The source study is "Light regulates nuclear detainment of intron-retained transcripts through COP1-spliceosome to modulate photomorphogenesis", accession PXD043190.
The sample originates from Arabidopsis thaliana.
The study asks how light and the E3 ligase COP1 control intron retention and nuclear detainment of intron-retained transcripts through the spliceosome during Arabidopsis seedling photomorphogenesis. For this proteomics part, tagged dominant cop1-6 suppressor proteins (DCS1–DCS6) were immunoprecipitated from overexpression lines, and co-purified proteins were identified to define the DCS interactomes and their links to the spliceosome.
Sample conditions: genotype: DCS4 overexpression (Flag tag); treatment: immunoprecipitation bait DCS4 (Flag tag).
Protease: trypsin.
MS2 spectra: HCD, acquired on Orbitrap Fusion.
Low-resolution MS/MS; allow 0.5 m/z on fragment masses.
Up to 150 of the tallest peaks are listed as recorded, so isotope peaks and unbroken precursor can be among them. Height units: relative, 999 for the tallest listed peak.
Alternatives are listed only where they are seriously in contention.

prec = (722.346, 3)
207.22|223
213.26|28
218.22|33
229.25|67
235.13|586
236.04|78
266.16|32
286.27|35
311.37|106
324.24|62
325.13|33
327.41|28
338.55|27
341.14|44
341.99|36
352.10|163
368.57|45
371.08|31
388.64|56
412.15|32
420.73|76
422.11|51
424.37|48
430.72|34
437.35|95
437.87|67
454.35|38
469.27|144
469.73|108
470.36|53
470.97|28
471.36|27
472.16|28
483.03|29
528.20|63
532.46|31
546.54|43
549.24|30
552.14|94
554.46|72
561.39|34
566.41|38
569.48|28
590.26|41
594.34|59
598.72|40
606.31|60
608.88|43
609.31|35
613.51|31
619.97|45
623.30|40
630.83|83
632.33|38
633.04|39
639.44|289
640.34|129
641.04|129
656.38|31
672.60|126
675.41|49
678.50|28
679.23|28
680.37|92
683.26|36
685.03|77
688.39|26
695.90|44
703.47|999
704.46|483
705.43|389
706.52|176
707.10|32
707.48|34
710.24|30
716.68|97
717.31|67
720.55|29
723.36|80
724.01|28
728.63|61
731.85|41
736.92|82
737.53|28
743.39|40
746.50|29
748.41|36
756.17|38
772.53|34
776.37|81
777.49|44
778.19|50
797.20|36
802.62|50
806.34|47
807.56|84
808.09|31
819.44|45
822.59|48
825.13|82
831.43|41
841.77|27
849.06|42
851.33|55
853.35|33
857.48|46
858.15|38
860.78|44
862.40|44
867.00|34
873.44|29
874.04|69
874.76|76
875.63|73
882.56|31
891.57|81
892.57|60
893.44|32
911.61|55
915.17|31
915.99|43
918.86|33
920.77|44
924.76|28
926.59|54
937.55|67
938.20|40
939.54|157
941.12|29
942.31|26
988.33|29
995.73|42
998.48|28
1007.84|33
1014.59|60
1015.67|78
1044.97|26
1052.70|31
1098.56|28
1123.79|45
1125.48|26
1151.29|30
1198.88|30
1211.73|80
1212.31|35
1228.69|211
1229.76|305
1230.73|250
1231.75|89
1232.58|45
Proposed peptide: [-17.0265]-QLLDTGFFHADPHPGNM[+15.9949]IR
Certainty: 0.98
Also possible: -
Modifications: cyclisation to pyroglutamate on the N-terminus and oxidation on M17
Elemental formula: C97H141N27O28S
Calculated mass: 2164.0160 Da
Share of listed intensity explained: 18%
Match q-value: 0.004
Peak identities: y4 (549.24) | y6 +PG (703.47) | y8 +PH (937.55) | y8^2 (469.27) | y11^2 +HAD (630.83) | b11 (1228.69) | b17^2 (939.54) | b2-H2O (207.22) | precursor-H2O^3 (716.68)